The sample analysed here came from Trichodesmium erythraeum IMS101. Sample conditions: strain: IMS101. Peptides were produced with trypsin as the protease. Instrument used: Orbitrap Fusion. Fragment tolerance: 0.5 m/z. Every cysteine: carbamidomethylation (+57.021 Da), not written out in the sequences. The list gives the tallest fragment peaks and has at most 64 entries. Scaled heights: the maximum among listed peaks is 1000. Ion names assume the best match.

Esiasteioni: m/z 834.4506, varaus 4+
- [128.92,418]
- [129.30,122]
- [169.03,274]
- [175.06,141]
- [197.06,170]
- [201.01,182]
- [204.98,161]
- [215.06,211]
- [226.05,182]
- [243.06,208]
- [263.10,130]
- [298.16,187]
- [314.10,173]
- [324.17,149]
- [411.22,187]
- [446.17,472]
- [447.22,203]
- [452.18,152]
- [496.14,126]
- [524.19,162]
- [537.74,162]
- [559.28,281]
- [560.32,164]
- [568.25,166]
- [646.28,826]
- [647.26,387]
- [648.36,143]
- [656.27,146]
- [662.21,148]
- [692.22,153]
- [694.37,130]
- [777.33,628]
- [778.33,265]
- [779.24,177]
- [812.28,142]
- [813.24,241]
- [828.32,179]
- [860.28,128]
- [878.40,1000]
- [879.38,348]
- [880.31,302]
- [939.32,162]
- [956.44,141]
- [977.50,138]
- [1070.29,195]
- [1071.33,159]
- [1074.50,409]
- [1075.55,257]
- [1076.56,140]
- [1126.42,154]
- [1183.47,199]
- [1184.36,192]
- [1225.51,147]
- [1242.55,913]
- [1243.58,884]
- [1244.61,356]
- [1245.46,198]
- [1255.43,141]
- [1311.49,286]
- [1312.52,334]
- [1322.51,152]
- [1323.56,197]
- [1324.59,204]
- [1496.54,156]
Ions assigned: 175.06 (y1), 446.17 (y4), 559.28 (y5), 646.28 (y6), 777.33 (y7), 878.40 (y8), 977.50 (y9), 1074.50 (y10), 537.74 (y10++), 1242.55 (y12), 956.44 (y18++), 452.18 (b4), 694.37 (b6), 1311.49 (b11), 656.27 (b11++), 860.28 (y8-H2O or b15-H2O++), 647.26 (y6 iso1), 778.33 (y7 iso1), 879.38 (y8 iso1), 1075.55 (y10 iso1), 1243.58 (y12 iso1)
Candidate peptides:
* LKPLLEDEDEELAELLNKPAPVTMSLSLAR 0.90
Mass error: -0.3 ppm | Matched intensity: 50% | Source protein: Translation initiation factor IF-2 (infB, Q10XM3)